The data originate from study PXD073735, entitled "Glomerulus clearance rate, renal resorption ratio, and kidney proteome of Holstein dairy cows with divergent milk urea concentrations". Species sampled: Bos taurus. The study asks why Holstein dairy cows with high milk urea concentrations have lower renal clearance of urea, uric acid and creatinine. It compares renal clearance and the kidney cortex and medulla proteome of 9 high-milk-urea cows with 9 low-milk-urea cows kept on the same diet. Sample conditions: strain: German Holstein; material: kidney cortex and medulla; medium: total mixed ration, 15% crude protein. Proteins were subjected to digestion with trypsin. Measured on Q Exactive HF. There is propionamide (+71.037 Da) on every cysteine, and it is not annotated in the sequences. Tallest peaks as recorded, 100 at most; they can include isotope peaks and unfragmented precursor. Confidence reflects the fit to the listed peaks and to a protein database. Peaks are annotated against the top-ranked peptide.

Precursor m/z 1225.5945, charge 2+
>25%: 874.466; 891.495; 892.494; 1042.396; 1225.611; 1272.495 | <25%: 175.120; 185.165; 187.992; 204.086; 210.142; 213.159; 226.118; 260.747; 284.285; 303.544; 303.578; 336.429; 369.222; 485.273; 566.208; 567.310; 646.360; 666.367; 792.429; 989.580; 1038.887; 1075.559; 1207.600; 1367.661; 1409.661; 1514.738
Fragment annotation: 226.118 = b3, 792.429 = b8, 891.495 = b9, 1075.559 = b11, 1367.661 = b13, 1514.738 = b14, 646.360 = b7-17, 874.466 = b9-17, 567.310 = internal PLNLE, 892.494 = b9 13C
Peptide matches:
#1 GPAPLNLEVPSYEFTSDDMVIVG - strong
Mass error: +0.9 ppm | Explained intensity: 42% | Protein: Cytochrome b-c1 complex subunit Rieske, mitochondrial (UQCRFS1, P13272) | Residues: 252-274 | Order not fixed by the main ion series: G1-A3, P4-E8, P10-S11, Y12-E13, T15-G23